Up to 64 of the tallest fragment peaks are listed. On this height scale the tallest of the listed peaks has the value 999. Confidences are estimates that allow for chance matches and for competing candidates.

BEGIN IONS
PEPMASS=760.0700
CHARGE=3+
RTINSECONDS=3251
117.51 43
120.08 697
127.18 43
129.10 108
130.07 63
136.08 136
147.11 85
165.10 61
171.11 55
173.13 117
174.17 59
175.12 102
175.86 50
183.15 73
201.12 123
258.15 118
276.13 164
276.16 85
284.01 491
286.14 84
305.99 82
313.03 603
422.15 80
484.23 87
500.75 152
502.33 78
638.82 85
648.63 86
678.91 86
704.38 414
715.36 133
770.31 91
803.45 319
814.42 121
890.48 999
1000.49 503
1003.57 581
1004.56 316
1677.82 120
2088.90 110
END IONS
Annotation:
immonium F	120.08
y1-H2O	129.10
y1	147.11
int. VA	171.11
a2	173.13
b2	201.12
y2-H2O	258.15
int. FQ	276.13
y2	276.16
int. VAD	286.14
b9^2	500.75
y4	502.33
y6	704.38
b6	715.36
y7	803.45
b7	814.42
y8	890.48
b9	1000.49
y9	1003.57
Peptide call: ISQKEEVADFQLSVDSLLEK (very strong)
Mods: none | Precursor error: +6.2 ppm | Matched intensity: 63% | Bonds covered: 11 of 19 | Measured neutral mass: 2277.188 Da

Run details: The specimen is from Homo sapiens. For these spectra the fragmentation method was HCD.